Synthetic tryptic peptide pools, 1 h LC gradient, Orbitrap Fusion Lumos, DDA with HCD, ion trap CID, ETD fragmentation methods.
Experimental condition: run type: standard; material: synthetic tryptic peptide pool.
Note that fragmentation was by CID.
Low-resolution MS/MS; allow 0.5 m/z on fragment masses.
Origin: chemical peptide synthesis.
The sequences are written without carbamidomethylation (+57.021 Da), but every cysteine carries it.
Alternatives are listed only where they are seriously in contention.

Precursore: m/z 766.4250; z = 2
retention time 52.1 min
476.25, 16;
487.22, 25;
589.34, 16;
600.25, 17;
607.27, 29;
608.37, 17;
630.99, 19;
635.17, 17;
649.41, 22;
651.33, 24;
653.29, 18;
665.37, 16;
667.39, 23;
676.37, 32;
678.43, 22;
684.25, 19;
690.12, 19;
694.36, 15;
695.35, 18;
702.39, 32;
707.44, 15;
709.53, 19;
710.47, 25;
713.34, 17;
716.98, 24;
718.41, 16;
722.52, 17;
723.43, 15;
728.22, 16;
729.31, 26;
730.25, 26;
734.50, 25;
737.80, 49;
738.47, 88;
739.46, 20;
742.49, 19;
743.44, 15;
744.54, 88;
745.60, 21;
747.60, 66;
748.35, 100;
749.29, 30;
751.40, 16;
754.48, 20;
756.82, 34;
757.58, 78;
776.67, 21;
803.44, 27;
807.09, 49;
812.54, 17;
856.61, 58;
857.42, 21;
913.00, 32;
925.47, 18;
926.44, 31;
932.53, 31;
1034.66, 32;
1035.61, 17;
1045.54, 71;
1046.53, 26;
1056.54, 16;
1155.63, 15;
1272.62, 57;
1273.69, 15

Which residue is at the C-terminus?
Lysine, symbol K.

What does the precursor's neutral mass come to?
Subtract 1.00728 from the m/z and multiply the result by 2: 1530.835 Da.

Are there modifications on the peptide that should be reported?
No reportable modification.

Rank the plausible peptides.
{"VCGGILETILVETK": "high"}

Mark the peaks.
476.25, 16 y4;
487.22, 25 b5;
589.34, 16 y5;
600.25, 17 b6;
607.27, 29 unassigned;
608.37, 17 unassigned;
630.99, 19 unassigned;
635.17, 17 unassigned;
649.41, 22 unassigned;
651.33, 24 unassigned;
653.29, 18 unassigned;
665.37, 16 unassigned;
667.39, 23 unassigned;
676.37, 32 unassigned;
678.43, 22 unassigned;
684.25, 19 unassigned;
690.12, 19 unassigned;
694.36, 15 unassigned;
695.35, 18 unassigned;
702.39, 32 y6;
707.44, 15 unassigned;
709.53, 19 unassigned;
710.47, 25 unassigned;
713.34, 17 unassigned;
716.98, 24 y13^2+;
718.41, 16 unassigned;
722.52, 17 unassigned;
723.43, 15 unassigned;
728.22, 16 unassigned;
729.31, 26 b7;
730.25, 26 unassigned;
734.50, 25 unassigned;
737.80, 49 unassigned;
738.47, 88 unassigned;
739.46, 20 unassigned;
742.49, 19 unassigned;
743.44, 15 unassigned;
744.54, 88 unassigned;
745.60, 21 unassigned;
747.60, 66 unassigned;
748.35, 100 unassigned;
749.29, 30 unassigned;
751.40, 16 unassigned;
754.48, 20 unassigned;
756.82, 34 unassigned;
757.58, 78 precursor-18^2+;
776.67, 21 unassigned;
803.44, 27 y7;
807.09, 49 unassigned;
812.54, 17 unassigned;
856.61, 58 unassigned;
857.42, 21 unassigned;
913.00, 32 unassigned;
925.47, 18 b9-18;
926.44, 31 unassigned;
932.53, 31 y8;
1034.66, 32 unassigned;
1035.61, 17 unassigned;
1045.54, 71 y9;
1046.53, 26 y9 iso1;
1056.54, 16 b10;
1155.63, 15 b11;
1272.62, 57 y12;
1273.69, 15 y12 iso1

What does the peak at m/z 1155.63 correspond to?
What appears at m/z 1155.63 is b11, namely the first 11 residues (VCGGILETILV), charge 1+.

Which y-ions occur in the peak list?
y4, y5, y6, y7, y8, y9, y12 and y13.

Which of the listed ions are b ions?
b5, b6, b7, b10 and b11.